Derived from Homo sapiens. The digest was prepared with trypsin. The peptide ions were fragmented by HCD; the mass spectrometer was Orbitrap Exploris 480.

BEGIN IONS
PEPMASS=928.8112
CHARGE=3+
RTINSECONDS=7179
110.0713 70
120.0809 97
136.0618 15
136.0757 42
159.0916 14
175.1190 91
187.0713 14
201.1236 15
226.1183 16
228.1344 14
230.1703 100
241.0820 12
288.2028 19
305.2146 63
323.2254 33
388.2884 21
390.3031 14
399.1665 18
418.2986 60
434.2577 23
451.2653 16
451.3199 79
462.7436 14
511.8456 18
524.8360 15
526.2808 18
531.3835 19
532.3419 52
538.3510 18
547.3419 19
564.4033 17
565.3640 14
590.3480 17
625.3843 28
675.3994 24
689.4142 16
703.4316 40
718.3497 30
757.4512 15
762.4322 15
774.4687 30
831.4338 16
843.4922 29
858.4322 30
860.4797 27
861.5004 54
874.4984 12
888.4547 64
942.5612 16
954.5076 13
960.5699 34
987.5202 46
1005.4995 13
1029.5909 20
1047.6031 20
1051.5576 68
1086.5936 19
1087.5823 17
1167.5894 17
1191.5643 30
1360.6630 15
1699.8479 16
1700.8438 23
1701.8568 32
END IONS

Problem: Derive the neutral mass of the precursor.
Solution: Result 2783.412 Da; calc: (m/z − 1.00728) × 3.

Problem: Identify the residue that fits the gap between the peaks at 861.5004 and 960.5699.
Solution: Observed 99.0695, residue mass 99.0684, matched to valine (V).

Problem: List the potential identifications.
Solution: [TMTpro]-LLGDASVSFTENC[Carbamidomethyl]VVGIQANTER
Confidence in the match: almost certain

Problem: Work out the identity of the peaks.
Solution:
mz,ion
175.1190,y1
718.3497,y6
831.4338,y7
888.4547,y8
987.5202,y9
1086.5936,y10
1360.6630,y12
418.2986,b1
531.3835,b2
703.4316,b4
774.4687,b5
861.5004,b6
960.5699,b7
1047.6031,b8
843.4922,b6-H2O
942.5612,b7-H2O
1029.5909,b8-H2O
390.3031,a1
120.0809,imm. F
305.2146,whole tag